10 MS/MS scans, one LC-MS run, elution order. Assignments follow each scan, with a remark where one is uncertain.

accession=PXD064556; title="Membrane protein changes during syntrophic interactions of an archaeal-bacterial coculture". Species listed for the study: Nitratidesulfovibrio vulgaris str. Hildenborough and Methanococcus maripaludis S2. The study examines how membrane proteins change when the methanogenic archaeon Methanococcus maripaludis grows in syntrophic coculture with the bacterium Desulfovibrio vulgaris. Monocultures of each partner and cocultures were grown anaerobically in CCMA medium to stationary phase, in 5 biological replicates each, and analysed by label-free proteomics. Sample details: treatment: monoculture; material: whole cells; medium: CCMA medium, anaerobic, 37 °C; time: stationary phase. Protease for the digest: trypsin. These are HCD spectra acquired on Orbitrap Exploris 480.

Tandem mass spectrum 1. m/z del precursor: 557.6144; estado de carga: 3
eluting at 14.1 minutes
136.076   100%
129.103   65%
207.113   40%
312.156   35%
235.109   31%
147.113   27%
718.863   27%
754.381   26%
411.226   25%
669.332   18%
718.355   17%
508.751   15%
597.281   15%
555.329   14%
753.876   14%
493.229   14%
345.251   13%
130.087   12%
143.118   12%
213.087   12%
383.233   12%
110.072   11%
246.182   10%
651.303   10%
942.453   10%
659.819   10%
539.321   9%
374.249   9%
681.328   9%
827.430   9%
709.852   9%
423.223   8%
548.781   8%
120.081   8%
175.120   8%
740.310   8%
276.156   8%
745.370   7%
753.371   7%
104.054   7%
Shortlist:
* YAVKNH[+15.9949]DFEKFEK 60%
Precursor neutral mass: 1669.821 Da
Peak annotations: imm H at 110.072 | imm F at 120.081 | y_1-H2O at 129.103 | y_1-NH3 at 130.087 | imm Y at 136.076 | y_1 at 147.113 | a_2 at 207.113 | b_2 at 235.109 | y_2 at 276.156 | y_3 at 423.223 | y_10^2 at 669.332 | y_11-H2O^2 at 709.852 | y_11^2 at 718.863 | y_12-H2O^2 at 745.370 | y_12^2 at 754.381 | y_6 at 827.430 | y_7 at 942.453

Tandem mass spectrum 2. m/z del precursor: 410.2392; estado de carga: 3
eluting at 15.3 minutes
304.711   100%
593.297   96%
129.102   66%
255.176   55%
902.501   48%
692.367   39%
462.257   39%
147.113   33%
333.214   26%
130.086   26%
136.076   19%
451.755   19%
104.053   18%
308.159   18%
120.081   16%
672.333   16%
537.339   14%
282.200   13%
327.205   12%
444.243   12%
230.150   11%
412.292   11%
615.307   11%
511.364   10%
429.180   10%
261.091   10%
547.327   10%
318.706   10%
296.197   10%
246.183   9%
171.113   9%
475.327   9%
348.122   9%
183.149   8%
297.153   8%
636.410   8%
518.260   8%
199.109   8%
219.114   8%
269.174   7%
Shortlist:
* PTKPLVMESVK 99%
Protein's organism: Methanococcus maripaludis
Precursor neutral mass: 1227.696 Da
Order not shown by the fragments: P1-T2, P4-L5
Peak annotations: imm M at 104.053 | y_1-H2O at 129.102 | y_1-NH3 at 130.086 | y_1 at 147.113 | a_2 at 171.113 | b_2 at 199.109 | internal TK at 230.150 | y_2 at 246.183 | internal ME at 261.091 | b_5^2 at 269.174 | y_5^2 at 297.153 | b_6^2 at 318.706 | b_3 at 327.205 | y_3 at 333.214 | internal MES at 348.122 | y_4-H2O at 444.243 | y_8^2 at 451.755 | y_4 at 462.257 | b_5 at 537.339 | y_5 at 593.297 | b_6 at 636.410 | y_6 at 692.367 | y_8 at 902.501

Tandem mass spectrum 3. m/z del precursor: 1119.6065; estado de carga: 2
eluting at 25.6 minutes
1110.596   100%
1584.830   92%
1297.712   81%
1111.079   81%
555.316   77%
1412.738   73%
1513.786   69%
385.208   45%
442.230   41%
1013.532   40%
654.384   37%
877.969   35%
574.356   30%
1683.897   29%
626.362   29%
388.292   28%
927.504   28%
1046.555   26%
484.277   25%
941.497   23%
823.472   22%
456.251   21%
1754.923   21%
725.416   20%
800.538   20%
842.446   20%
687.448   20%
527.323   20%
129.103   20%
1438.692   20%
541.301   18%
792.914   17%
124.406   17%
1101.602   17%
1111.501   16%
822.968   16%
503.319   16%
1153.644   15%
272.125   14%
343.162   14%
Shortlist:
* LVGDVAVATN[+0.9840]GSHTDIIADKIK 99%
Protein's organism: Methanococcus maripaludis
Precursor neutral mass: 2237.198 Da
Order not shown by the fragments: L1-V2, G3-D4, G11-S12, H13-D15, K20-I21
Peak annotations: y_1-H2O at 129.103 | internal VGD at 272.125 | internal GDVA at 343.162 | b_4 at 385.208 | y_3 at 388.292 | b_5 at 484.277 | y_4 at 503.319 | a_6 at 527.323 | b_6 at 555.316 | y_5 at 574.356 | b_7 at 654.384 | y_6 at 687.448 | b_8 at 725.416 | y_15^2 at 792.914 | y_16^2 at 842.446 | y_17^2 at 877.969 | y_18^2 at 927.504 | b_10 at 941.497 | y_20^2 at 1013.532 | b_21^2 at 1046.555 | parent-H2O^2 at 1110.596 | parent-NH3^2 at 1111.079 | y_10 at 1153.644 | y_12 at 1297.712 | y_13 at 1412.738 | b_15 at 1438.692 | y_14 at 1513.786 | y_15 at 1584.830 | y_16 at 1683.897 | y_17 at 1754.923

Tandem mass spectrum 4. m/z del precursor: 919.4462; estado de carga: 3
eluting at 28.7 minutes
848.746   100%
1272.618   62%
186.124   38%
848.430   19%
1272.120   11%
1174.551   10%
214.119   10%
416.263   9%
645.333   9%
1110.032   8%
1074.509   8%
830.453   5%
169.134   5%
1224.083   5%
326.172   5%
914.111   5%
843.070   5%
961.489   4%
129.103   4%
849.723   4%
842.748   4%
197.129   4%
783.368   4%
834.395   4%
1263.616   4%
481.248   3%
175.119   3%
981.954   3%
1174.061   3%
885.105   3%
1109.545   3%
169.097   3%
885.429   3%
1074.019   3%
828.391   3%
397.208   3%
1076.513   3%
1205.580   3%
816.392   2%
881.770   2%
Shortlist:
* NVPVEAGKEYEVTIEDMGKGGDGIAR + a sodium ion in place of a proton (+21.982 Da) (site open) 40%
Precursor neutral mass: 2755.317 Da
Peak annotations: y_1 at 175.119 | a_2 at 186.124 | b_2 at 214.119 | internal PVE at 326.172 | internal PVEA at 397.208 | y_4 at 416.263 | y_10^2 at 481.248 | y_7 at 645.333 | y_9 at 830.453 | y_10 at 961.489 | y_20^2 at 1074.019 | y_11 at 1076.513 | y_21^2 at 1109.545 | y_22^2 at 1174.061 | y_12 at 1205.580 | y_24-NH3^2 at 1263.616 | y_24^2 at 1272.120

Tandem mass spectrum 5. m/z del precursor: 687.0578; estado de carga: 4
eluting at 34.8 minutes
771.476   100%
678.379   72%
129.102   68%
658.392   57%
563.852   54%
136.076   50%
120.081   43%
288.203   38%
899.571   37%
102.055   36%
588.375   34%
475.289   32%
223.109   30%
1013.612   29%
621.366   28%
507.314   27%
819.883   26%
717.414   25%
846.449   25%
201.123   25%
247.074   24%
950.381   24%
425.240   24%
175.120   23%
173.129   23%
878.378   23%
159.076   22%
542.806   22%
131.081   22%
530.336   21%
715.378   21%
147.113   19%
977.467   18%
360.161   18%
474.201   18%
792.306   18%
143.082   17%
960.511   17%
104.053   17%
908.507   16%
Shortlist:
* ISYEGYVDENLFDTTNEELAKEK plus a calcium ion in place of two protons (+37.947 Da), site not determined 40%
Precursor neutral mass: 2744.202 Da
Peak annotations: imm E at 102.055 | imm F at 120.081 | y_1-H2O at 129.102 | imm Y at 136.076 | y_1 at 147.113 | a_2 at 173.129 | b_2 at 201.123 | y_4 at 475.289 | y_5 at 588.375 | y_6 at 717.414 | y_7 at 846.449 | y_8 at 960.511

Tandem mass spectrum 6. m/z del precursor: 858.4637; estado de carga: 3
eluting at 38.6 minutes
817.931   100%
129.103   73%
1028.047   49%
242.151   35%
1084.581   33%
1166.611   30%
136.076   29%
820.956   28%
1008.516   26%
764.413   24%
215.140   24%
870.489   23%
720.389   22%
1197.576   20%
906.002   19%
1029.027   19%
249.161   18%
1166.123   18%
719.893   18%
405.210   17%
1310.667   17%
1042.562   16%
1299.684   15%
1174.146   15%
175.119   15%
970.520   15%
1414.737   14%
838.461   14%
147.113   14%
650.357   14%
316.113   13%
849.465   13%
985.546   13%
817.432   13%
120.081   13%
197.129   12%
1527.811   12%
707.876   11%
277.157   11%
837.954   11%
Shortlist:
* GAIYLDEAVILDGTVITGRNPDAAK isolated at M+1 99%
Protein's organism: Methanococcus maripaludis
Precursor neutral mass: 2572.369 Da (M+1 peak)
Order not shown by the fragments: G1-I3, G13-V15, I16-A24
Peak annotations: y_1-H2O at 129.103 | imm Y at 136.076 | y_1 at 147.113 | internal IT-H2O at 197.129 | internal IT at 215.140 | b_3 at 242.151 | internal IY-CO at 249.161 | internal IY at 277.157 | internal DEA at 316.113 | b_4 at 405.210 | y_13^2 at 650.357 | y_14^2 at 707.876 | y_15^2 at 764.413 | y_16^2 at 820.956 | y_17^2 at 870.489 | y_18^2 at 906.002 | y_19^2 at 970.520 | y_20^2 at 1028.047 | y_10 at 1042.562 | y_21^2 at 1084.581 | y_22^2 at 1166.123 | y_13 at 1299.684 | y_14 at 1414.737 | y_15 at 1527.811

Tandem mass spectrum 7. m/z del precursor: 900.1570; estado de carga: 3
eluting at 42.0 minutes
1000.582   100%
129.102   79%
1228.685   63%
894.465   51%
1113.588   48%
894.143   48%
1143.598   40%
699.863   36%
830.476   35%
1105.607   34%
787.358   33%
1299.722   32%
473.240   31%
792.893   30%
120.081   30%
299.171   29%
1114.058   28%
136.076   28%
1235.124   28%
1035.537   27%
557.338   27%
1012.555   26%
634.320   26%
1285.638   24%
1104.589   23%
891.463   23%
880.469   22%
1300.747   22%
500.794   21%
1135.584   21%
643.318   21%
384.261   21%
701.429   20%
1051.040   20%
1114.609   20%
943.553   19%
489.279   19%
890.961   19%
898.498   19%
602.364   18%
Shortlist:
* AGIGIGKTAEDASNLADIGLEVIREGK isolated at M+1 99%
Protein's organism: Methanococcus maripaludis
Precursor neutral mass: 2697.449 Da (M+1 peak)
Order not shown by the fragments: A1-G4, G6-K7, T8-E10, D11-N14, R24-K27
Peak annotations: y_1-H2O at 129.102 | b_4 at 299.171 | y_4 at 489.279 | y_9^2 at 500.794 | y_10^2 at 557.338 | y_5 at 602.364 | b_14-H2O^2 at 634.320 | b_14^2 at 643.318 | b_15^2 at 699.863 | y_6 at 701.429 | b_17^2 at 792.893 | y_7 at 830.476 | y_17-H2O^2 at 891.463 | parent-NH3^3 at 894.143 | b_10 at 898.498 | y_8 at 943.553 | y_9 at 1000.582 | y_20^2 at 1051.040 | y_22^2 at 1143.598 | y_11 at 1228.685 | b_14 at 1285.638 | y_12 at 1299.722

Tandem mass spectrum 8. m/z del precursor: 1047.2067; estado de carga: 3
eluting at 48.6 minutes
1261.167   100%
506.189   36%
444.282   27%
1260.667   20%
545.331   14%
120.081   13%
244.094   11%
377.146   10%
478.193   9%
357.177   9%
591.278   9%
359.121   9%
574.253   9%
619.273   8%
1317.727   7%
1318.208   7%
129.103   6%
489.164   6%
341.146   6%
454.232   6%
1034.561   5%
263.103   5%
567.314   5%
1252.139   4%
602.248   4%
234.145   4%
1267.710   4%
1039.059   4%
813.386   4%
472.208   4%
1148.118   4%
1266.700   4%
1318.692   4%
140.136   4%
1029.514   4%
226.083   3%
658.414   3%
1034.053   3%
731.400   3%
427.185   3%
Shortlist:
* FDNEIPENILMDANQKFYANLITPLSK isolated at M+1 80%
Precursor neutral mass: 3138.598 Da (M+1 peak)
Peak annotations: imm F at 120.081 | y_1-H2O at 129.103 | internal NE-H2O at 226.083 | y_2 at 234.145 | internal NE at 244.094 | b_2 at 263.103 | internal PEN at 341.146 | internal NEI at 357.177 | internal DNE at 359.121 | b_3 at 377.146 | y_4 at 444.282 | internal NEIP at 454.232 | internal DNEI at 472.208 | a_4 at 478.193 | b_4-NH3 at 489.164 | b_4 at 506.189 | y_5 at 545.331 | internal PENIL at 567.314 | a_5 at 591.278 | b_5-NH3 at 602.248 | b_5 at 619.273 | y_6 at 658.414 | y_18^2 at 1034.053 | y_18^2 M+1 at 1034.561 | y_22-NH3^2 at 1252.139 | y_22^2 at 1260.667 | y_22^2 M+1 at 1261.167 | y_11 at 1266.700 | y_11 M+1 at 1267.710

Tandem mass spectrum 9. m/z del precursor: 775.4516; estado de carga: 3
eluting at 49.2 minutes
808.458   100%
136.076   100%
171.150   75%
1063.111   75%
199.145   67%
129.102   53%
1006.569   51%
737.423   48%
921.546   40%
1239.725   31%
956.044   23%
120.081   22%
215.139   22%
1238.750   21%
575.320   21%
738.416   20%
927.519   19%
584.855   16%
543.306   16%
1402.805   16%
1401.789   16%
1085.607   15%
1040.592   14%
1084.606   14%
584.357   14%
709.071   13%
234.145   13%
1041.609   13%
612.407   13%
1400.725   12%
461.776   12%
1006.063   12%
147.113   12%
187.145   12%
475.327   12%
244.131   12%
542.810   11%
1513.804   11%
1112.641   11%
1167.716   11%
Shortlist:
* VVITGLKVIEDAYIAFDKISK isolated at M+2 99%
Protein's organism: Methanococcus maripaludis
Precursor neutral mass: 2323.333 Da (M+2 peak)
Order not shown by the fragments: T4-D11, F16-D17, K18-I19
Peak annotations: imm F at 120.081 | y_1-H2O at 129.102 | imm Y at 136.076 | y_1 at 147.113 | a_2 at 171.150 | internal IT-CO at 187.145 | b_2 at 199.145 | internal IT at 215.139 | y_2 at 234.145 | internal DK at 244.131 | y_4 at 475.327 | y_9^2 at 542.810 | b_11^2 at 584.357 | b_11^2 M+1 at 584.855 | y_6 at 737.423 | y_7 at 808.458 | y_8 at 921.546 | y_18^2 at 1006.063 | y_18^2 M+1 at 1006.569 | y_9 at 1084.606 | y_9 M+1 at 1085.607 | b_11 at 1167.716 | b_12 at 1238.750 | b_13 at 1401.789

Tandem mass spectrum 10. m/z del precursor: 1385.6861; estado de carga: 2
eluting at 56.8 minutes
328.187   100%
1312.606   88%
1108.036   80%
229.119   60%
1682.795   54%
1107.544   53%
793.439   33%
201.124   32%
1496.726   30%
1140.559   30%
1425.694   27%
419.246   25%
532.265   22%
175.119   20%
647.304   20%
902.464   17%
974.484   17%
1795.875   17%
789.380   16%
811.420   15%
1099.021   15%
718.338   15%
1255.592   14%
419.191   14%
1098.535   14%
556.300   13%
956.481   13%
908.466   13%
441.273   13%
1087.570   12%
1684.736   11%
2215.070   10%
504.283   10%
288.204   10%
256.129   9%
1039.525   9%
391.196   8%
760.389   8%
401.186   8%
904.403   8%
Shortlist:
* DIVLDPGTYIGEAIGDTMDNFIMIR isolated at M+1 99%
Protein's organism: Methanococcus maripaludis
Precursor neutral mass: 2769.358 Da (M+1 peak)
Order not shown by the fragments: D1-I2, P6-T8, G11-E12, T17-M18, N20-I22
Peak annotations: y_1 at 175.119 | a_2 at 201.124 | b_2 at 229.119 | internal PGT at 256.129 | y_2 at 288.204 | b_3 at 328.187 | internal PGTY at 419.191 | y_3 at 419.246 | b_4 at 441.273 | b_5 at 556.300 | y_6 at 793.439 | b_8 at 811.420 | y_7 at 908.466 | b_9-H2O at 956.481 | b_9 at 974.484 | b_10 at 1087.570 | y_20-H2O^2 at 1098.535 | y_20-NH3^2 at 1099.021 | y_20^2 at 1107.544 | y_9 at 1140.559 | y_10 at 1255.592 | y_11 at 1312.606 | y_12 at 1425.694 | y_13 at 1496.726 | y_15 at 1682.795 | y_16 at 1795.875